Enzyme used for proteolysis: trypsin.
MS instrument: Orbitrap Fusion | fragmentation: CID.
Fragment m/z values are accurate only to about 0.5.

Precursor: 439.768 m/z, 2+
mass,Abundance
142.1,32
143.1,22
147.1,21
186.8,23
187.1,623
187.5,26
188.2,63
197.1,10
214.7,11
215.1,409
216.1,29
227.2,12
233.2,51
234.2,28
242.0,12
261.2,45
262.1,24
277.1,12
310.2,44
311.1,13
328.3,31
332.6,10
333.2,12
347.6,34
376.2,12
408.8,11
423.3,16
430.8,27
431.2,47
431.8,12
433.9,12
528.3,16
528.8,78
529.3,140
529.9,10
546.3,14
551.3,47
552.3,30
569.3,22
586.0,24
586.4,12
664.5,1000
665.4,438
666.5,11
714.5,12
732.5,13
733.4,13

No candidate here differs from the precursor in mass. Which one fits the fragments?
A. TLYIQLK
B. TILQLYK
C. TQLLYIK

Choose B, TILQLYK.

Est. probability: 99%
Fragment annotation: 664.5 y5 | 187.1 a2 | 665.4 y5 isotope | 215.1 b2 | 328.3 b3 | 430.8 precursor-H2O++ | 569.3 b5 | 147.1 y1